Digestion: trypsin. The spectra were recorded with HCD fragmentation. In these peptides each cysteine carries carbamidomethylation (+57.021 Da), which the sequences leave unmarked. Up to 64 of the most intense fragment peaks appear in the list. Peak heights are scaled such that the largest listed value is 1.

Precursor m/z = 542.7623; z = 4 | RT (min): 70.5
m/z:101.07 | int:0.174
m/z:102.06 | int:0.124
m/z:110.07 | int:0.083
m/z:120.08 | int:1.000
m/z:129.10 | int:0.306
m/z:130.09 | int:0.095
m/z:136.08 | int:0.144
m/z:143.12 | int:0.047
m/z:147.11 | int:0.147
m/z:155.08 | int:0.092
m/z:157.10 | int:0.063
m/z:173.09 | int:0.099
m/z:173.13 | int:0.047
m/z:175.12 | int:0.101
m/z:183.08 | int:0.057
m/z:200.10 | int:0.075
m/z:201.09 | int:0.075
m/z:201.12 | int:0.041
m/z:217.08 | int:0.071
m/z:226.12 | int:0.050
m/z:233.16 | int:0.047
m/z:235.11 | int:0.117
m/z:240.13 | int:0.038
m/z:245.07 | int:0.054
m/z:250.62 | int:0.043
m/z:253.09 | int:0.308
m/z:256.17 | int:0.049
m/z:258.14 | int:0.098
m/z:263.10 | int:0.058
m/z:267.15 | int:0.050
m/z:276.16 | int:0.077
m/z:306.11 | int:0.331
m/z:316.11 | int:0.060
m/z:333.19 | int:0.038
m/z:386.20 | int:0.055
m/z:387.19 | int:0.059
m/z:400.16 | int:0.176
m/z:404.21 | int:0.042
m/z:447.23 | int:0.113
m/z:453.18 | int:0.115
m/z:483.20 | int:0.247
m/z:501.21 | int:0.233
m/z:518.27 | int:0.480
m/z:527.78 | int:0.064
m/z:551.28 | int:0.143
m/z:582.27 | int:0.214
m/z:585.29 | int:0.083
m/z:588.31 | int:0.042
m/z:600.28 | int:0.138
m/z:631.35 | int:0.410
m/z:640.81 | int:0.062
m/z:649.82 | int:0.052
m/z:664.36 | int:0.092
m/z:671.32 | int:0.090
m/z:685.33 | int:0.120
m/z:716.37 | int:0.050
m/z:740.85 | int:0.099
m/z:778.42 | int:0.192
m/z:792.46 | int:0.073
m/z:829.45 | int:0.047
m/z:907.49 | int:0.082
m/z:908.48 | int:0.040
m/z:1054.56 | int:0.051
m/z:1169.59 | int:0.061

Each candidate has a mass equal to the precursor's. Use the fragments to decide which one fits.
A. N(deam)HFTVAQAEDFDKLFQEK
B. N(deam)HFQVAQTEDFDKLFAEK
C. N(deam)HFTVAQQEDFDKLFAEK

The peptide is N(deam)HFTVAQAEDFDKLFQEK (A). How many b and y ions match? 18 for A, 5 for B and 9 for C.

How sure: confident
Peak labels: Imm-F 120.08, b2 253.09, y1-18 129.10, b4-18 483.20, b4 501.21, b5-18 582.27, b3 400.16, Imm-Q 101.07, y1 147.11, y4 551.28, b5 600.28, Imm-E 102.06, y11^2+ 685.33, internal DF-28 235.11, y12-17^2+ 740.85, internal AE-28 173.09, y2-18 258.14, y1-17 130.09, y5 664.36, b6 671.32, y9^2+ 585.29, Imm-H 110.07, y7 907.49, y2 276.16, internal AQ 200.10, internal AE 201.09, y6 792.46, internal ED-28 217.08, y8^2+ 527.78, y10-18^2+ 640.81, y9 1169.59, internal AED 316.11, y3-17 387.19, internal DF 263.10, internal AE-18 183.08, y3-18 386.20, internal ED 245.07, y10^2+ 649.82, y8 1054.56, internal TV-28 173.13, y3 404.21, internal TV 201.12